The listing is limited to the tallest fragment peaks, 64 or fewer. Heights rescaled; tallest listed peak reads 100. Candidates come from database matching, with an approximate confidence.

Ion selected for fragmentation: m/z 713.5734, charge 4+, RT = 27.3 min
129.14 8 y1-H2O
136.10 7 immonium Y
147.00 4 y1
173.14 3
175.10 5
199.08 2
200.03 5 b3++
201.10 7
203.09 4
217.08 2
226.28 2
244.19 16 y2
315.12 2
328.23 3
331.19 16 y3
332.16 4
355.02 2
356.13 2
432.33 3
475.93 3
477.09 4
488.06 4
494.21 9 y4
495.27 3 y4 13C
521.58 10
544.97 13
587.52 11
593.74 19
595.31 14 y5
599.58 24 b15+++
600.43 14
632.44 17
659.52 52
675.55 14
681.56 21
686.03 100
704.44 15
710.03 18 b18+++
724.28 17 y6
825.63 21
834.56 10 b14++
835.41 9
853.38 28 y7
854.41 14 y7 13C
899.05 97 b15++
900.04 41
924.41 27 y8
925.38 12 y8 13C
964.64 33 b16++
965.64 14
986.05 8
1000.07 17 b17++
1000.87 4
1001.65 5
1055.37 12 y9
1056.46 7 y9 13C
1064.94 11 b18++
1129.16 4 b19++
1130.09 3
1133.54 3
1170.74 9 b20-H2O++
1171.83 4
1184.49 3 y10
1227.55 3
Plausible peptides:
1. IERDSREHEEPTTSEMAEETYSPK (confidence 90%)
Modifications: none
Elemental formula: C117H183N33O48S
Calculated monoisotopic mass: 2850.2614 Da
Explained intensity: 48%
Bond coverage: 11 of 23
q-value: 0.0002
From protein: Insulin-like growth factor-binding protein 5 (Igfbp5, Q07079)
Position in protein: 111-134
Protein's organism: Mus musculus
Residues whose order the peaks leave open: I1-R3, D4-S14

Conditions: Taxon: Mus musculus. The sample: strain: Swiss; material: brain synaptic membrane fraction; time: postnatal day 15; extract: immunoprecipitation, on-bead tryptic digest. Proteins were proteolysed with trypsin. For these measurements the instrument was Orbitrap Fusion Lumos and fragmentation was done by HCD. Low-resolution MS/MS; allow 0.5 m/z on fragment masses.